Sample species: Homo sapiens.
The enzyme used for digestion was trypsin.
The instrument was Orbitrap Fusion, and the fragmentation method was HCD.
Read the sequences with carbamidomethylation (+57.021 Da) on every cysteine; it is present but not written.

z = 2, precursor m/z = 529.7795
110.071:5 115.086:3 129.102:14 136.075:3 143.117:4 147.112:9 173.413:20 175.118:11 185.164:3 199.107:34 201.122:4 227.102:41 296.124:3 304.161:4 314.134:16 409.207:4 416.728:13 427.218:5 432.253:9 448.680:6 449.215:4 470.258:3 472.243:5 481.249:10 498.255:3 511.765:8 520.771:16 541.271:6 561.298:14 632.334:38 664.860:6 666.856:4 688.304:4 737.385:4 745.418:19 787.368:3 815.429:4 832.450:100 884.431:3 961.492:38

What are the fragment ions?
* 175.12 = y1
* 304.16 = y2
* 432.25 = y3
* 561.30 = y4
* 632.33 = y5
* 745.42 = y6
* 832.45 = y7
* 416.73 = y7(2+)
* 961.49 = y8
* 481.25 = y8(2+)
* 227.10 = b2
* 314.13 = b3
* 427.22 = b4
* 498.26 = b5
* 884.43 = b8
* 815.43 = y7-NH3
* 472.24 = y8-H2O(2+)
* 296.12 = b3-H2O
* 409.21 = b4-H2O
* 737.39 = b7-H2O
* 199.11 = a2
* 470.26 = a5
* 520.77 = parent-H2O(2+)
* 201.12 = internal-SL

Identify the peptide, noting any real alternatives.
PESLAEKER
How sure: high

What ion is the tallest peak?
The ion at m/z 832.450 is y7, corresponding to the last 7 residues (SLAEKER), charge 1+.